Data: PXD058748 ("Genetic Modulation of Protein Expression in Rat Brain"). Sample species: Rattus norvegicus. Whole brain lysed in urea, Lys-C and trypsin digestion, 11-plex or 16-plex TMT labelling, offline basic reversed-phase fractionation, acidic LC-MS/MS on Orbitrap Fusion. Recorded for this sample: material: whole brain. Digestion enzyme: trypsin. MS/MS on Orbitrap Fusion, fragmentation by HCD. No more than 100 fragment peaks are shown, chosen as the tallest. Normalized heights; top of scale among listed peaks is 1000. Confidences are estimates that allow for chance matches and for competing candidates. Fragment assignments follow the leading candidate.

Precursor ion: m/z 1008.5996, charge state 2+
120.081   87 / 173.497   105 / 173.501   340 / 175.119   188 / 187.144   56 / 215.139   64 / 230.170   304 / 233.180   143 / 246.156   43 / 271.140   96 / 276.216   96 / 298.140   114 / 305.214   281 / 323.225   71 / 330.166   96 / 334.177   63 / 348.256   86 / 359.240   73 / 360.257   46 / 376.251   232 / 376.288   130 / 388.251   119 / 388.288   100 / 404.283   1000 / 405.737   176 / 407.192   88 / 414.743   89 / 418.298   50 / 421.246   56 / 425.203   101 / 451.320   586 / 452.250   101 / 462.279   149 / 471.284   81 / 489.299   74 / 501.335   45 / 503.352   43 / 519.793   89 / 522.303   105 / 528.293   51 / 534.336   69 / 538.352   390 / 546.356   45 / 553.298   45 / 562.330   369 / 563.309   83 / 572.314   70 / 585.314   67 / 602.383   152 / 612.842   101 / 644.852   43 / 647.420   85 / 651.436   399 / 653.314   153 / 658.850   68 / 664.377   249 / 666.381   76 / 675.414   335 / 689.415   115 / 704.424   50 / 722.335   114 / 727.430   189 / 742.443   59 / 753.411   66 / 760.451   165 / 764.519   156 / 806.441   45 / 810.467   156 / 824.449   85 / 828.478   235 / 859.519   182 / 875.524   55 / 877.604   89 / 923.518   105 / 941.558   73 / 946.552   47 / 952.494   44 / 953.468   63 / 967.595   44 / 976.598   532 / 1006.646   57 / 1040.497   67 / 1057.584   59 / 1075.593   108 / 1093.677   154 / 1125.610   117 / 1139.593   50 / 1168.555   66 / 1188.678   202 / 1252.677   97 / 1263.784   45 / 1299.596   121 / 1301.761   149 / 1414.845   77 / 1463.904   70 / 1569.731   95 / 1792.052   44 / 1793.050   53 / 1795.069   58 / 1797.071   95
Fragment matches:
- 305.21: cleaved tag
- 330.17: internal SEL
- 451.32: y1
- 452.25: b1
- 489.30: b2-CH4SO
- 538.35: y2
- 553.30: b2
- 602.38: b3-CH4SO
- 651.44: y3
- 666.38: b3
- 689.42: b4-CH4SO
- 753.41: b4
- 760.45: b5-CH4SO
- 764.52: y4
- 806.44: b5-H2O
- 824.45: b5
- 859.52: b6-CH4SO
- 877.60: y5
- 923.52: b6
- 946.55: b7-CH4SO
- 976.60: prec-CH4SO^2
- 1006.65: y6
- 1075.59: b8-CH4SO
- 1093.68: y7
- 1139.59: b8
- 1188.68: b9-CH4SO
- 1252.68: b9
- 1263.78: y9
- 1301.76: b10-CH4SO
- 1414.85: b11-CH4SO
- 1463.90: y11
Best hit: [TMTpro]-M[Oxidation]TLSAVSELILSK[TMTpro], very high
Mods: a TMTpro tag on the N-terminus, oxidation on M1 and a TMTpro tag on K13
Molecular formula: C77[13C]14H160N16[15N]4O27S
Mass error: +0.6 ppm
Share of listed intensity explained: 37%
Residues whose order the peaks leave open: none